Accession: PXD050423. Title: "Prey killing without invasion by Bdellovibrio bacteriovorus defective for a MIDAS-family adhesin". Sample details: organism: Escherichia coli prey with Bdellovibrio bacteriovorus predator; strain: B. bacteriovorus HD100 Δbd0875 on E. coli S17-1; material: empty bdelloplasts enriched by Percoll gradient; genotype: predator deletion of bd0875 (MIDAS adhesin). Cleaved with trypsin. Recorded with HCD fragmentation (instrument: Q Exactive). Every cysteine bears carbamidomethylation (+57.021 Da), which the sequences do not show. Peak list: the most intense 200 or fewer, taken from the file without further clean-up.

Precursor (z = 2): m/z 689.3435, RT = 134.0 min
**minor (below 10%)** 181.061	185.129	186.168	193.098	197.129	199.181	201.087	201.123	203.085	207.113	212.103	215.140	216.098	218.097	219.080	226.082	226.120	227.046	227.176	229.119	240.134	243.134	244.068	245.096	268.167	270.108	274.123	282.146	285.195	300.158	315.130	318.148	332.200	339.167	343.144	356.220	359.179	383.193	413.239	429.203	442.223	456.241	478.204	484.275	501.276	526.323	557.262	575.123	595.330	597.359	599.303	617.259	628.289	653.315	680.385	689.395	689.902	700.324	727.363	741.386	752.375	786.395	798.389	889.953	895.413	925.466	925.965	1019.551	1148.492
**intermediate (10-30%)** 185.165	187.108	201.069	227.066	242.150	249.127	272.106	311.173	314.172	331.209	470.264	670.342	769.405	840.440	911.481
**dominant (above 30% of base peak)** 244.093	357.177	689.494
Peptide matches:
#1 DQIIEAVAAMSVM | 99%
PTMs: none; Molecular formula: C58H100N14O20S2; Mass error: +3.2 ppm; Intensity explained: 56%; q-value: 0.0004; Specificity: one end was not made by the enzyme
Marked peaks:
mz,ion
187.108,internal SV
199.181,internal II-CO
201.069,internal MS-H2O
201.087,internal EA
203.085,internal AM
215.140,internal IE-CO
216.098,a2
219.080,internal MS
226.082,b2-H2O
227.066,b2-NH3
227.176,internal II
242.150,internal QI
243.134,internal IE
244.093,b2
245.096,b2 13C
249.127,y2
274.123,internal AAM
282.146,internal EAV-H2O
300.158,internal EAV
314.172,internal IEA
318.148,y3-H2O
339.167,b3-H2O
356.220,internal IIE
357.177,b3
413.239,internal IEAV
470.264,b4
484.275,internal QIIE
599.303,b5
653.315,b6-NH3
670.342,b6
752.375,b7-NH3
769.405,b7
840.440,b8
911.481,b9